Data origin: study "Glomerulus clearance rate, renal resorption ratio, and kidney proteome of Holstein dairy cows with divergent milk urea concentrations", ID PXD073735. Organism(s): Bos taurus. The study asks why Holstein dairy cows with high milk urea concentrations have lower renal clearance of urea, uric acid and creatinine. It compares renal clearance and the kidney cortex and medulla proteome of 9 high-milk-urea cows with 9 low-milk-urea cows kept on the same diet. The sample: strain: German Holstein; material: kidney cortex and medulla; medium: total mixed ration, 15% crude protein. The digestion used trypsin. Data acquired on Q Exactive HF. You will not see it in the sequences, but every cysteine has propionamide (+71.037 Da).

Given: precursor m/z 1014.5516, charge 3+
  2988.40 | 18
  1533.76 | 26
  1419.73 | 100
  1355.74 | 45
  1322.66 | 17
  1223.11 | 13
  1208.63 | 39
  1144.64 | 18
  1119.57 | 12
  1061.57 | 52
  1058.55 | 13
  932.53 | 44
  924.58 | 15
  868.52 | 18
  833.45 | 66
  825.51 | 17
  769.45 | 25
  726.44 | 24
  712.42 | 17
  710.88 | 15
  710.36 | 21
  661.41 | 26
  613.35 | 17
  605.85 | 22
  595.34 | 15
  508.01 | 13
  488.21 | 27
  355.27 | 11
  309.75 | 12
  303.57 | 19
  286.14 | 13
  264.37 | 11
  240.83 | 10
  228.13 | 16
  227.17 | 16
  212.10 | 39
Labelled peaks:
212.10  internal NP
227.17  b2
228.13  internal LN
286.14  internal GVE
488.21  internal PNFE
595.34  b6-H2O
613.35  b6
661.41  y5
710.36  y12++
726.44  b7
769.45  y7-CH4SO
825.51  b8
833.45  y7
868.52  y8-CH4SO
924.58  b9
932.53  y8
1061.57  y9
1144.64  y10-CH4SO
1208.63  y10
1322.66  y11
1419.73  y12
1533.76  y13
Assignment: LLGVETLVVTNAAGGLNPNFEVGDIM(ox)LIR - highly likely
Elemental formula: C135H225N35O42S; Precursor mass error: +2.1 ppm; Share of listed intensity explained: 74%; Bond coverage: 13 of 28; Stretches of unproven order: G3-T6, T10-L16, G23-D24, I25-R29